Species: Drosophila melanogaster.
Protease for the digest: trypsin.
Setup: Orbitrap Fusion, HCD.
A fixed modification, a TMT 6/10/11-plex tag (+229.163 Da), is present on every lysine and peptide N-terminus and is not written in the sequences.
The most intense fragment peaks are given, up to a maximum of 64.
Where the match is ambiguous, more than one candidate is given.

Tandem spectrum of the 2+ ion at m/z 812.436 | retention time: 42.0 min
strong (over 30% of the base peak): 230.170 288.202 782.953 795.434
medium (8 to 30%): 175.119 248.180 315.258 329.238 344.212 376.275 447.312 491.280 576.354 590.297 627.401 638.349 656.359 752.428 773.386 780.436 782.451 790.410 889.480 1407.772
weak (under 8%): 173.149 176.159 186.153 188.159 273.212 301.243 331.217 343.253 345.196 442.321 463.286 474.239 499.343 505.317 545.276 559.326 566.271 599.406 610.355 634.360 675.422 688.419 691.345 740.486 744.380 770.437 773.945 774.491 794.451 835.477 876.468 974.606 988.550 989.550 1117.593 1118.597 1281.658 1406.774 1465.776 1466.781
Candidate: DEAIDVTQM[+15.9949]K 90%
Chemical formula: C63[13C]8H120N14[15N]2O24S | Intensity explained: 22% | Cleavages seen: 5 of 9 | Source protein: Methylthioribose-1-phosphate isomerase (CG11334, Q9V9X4) | Position in protein: 112-121 | Species: Drosophila melanogaster | Stretches of unproven order: I4-D5, V6-M9
Peak labels: cleaved tag (230.170) | y1 (376.275) | p-CH4SO++ (780.436) | b5 (773.386) | b1 (345.196) | b3 (545.276) | b2 (474.239) | y4-CH4SO (688.419)